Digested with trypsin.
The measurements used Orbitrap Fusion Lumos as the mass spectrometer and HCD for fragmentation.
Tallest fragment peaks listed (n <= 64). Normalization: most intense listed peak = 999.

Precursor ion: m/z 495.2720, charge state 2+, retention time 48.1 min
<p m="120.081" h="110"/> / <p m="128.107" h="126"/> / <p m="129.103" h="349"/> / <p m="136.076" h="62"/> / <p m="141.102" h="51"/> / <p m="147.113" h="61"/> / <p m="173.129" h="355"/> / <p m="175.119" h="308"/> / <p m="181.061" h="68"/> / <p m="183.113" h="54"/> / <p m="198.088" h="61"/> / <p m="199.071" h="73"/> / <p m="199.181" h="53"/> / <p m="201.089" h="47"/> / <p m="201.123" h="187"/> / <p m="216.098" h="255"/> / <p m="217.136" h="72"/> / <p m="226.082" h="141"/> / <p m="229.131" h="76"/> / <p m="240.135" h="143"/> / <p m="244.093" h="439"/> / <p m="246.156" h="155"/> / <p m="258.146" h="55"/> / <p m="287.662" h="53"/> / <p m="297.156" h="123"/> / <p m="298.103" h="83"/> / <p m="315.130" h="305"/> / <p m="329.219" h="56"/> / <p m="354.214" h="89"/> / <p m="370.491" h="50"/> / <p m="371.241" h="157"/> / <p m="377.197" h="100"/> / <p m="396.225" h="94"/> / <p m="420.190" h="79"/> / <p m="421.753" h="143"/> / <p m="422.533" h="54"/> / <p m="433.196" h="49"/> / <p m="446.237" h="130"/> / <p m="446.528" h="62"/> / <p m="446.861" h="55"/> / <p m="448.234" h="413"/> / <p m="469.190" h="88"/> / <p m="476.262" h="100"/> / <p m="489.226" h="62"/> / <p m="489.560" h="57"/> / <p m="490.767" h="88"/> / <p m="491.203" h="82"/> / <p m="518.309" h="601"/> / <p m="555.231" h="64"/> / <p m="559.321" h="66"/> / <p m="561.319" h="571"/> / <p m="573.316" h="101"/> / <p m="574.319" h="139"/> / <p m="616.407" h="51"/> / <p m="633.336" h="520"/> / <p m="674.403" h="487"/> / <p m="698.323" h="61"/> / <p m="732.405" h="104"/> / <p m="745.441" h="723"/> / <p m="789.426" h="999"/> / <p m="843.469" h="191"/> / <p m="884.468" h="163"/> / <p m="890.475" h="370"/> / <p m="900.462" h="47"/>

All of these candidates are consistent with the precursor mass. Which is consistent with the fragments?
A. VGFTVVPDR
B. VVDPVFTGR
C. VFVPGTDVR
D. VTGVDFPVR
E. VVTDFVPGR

D

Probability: 90%
Peak annotations:
- 120.08: immonium F
- 173.13: a2+
- 175.12: y1+
- 183.11: b2-H2O+
- 201.12: b2+
- 240.14: b3-H2O+
- 258.15: b3+
- 354.21: y3-NH3+
- 371.24: y3+
- 518.31: y4+
- 633.34: y5+
- 732.41: y6+
- 789.43: y7+
- 890.48: y8+
Probable second peptide in the scan: NEALLAMAR, 2+, precursor 494.77. Ions: b2+ 244.09, y2+ 246.16, b3+ 315.13, y3+ 377.20, y4+ 448.23, y5+ 561.32, y6+ 674.40, y7+ 745.44